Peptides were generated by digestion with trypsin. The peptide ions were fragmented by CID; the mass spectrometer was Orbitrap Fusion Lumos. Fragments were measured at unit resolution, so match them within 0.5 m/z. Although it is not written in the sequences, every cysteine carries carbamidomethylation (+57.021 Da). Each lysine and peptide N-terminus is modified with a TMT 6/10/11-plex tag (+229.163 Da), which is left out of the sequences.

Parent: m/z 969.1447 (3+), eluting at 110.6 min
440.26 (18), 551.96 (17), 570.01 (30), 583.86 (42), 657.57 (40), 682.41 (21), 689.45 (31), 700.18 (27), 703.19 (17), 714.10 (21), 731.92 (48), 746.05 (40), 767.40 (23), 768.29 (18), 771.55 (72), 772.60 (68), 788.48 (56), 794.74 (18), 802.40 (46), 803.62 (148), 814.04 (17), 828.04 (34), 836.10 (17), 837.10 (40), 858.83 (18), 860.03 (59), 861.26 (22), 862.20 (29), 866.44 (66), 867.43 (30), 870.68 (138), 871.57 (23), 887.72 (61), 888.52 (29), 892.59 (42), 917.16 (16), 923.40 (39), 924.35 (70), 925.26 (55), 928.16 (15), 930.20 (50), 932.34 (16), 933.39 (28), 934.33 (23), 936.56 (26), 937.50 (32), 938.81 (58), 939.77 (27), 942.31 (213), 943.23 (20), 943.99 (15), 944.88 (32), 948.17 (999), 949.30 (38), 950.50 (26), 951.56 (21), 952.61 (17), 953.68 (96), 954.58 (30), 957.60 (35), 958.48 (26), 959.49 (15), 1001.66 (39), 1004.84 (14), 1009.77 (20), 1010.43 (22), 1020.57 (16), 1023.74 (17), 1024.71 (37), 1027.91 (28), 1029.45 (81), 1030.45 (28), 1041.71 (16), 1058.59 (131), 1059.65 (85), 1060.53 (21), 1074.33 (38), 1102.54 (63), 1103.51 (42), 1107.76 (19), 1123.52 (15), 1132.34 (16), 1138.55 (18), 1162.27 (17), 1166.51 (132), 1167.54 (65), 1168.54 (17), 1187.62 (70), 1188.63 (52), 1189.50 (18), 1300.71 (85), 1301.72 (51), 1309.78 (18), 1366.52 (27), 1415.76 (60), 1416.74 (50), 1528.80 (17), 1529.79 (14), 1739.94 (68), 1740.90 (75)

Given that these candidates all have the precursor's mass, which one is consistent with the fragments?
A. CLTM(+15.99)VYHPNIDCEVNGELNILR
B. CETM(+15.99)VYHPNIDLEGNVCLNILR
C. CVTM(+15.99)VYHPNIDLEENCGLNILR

Option B. Number of matched b and y ions: 7 for A, 26 for B and 7 for C.

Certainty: very high, 99%
Labelled peaks: b(7)^2+ (583.86); b(9)^2+ (689.45); b(4) (767.40); y(6) (788.48); b(11)^2+ (803.62); b(12)^2+ (860.03); b(5) (866.44); b(5) 13C (867.43); y(15)^2+ (870.68); b(13)^2+ (924.35); y(8) (1001.66); b(6) (1029.45); b(6) 13C (1030.45); y(9) (1058.59); b(7) (1166.51); b(7) 13C (1167.54); y(10) (1187.62); y(10) 13C (1188.63); y(11) (1300.71); y(11) 13C (1301.72); y(12) (1415.76); y(12) 13C (1416.74); y(13) (1528.80); y(13) 13C (1529.79); y(15) (1739.94); y(15) 13C (1740.90)